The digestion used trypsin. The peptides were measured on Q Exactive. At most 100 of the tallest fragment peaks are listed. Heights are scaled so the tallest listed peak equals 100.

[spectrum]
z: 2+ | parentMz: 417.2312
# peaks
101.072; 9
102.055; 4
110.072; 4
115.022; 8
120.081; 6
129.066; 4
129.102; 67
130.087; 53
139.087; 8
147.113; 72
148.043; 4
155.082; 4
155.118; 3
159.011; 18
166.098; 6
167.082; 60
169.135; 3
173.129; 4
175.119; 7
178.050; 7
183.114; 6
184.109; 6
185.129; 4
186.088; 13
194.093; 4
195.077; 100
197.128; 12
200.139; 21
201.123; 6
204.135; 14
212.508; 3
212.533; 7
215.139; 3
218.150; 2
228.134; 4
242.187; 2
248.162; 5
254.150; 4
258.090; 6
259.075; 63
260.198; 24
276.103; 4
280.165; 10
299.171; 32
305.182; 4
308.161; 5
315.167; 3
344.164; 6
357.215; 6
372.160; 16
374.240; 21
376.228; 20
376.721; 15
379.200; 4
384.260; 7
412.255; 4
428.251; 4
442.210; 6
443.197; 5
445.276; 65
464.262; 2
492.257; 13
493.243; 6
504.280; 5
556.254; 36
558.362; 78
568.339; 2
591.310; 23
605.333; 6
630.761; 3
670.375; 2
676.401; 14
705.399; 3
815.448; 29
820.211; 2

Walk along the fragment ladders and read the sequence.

With a charge of 2+, the precursor at m/z 417.2312 amounts to 832.448 Da as a neutral molecule.

y series, reading in from the C-terminus, initial value water plus a proton (19.018):
y1 147.113: +128.095 = K
y2 260.198: +113.085 = L/I
y3 374.240: +114.042 = N
y4 445.276: +71.036 = A
y5 558.362: +113.086 = L/I
y6 705.399: +147.037 = M(+15.99)
MH+ - last y ion: 128.06 = Q

The matched peptide reads QM[+15.9949]LANIK and has a calculated mass of 832.448 Da. Telling L from I takes more than these masses.

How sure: 99%
Fragment assignments:
y5 558.362
y1 147.113
y1-H2O 129.102
y4 445.276
b2-NH3 259.075
y1-NH3 130.087
b5-H2O 556.254
int(LAN) 299.171
y2 260.198
int(NI-CO) 200.139
y3 374.240
b3-NH3 372.160
int(AN) 186.088
a1 101.072
b4-H2O 442.210
b2-H2O 258.090
y3-NH3 357.215
b4-NH3 443.197
int(NI) 228.134
int(LANI) 412.255
y4-NH3 428.251
int(LA) 185.129
b2 276.103
y6 705.399
y2-H2O 242.187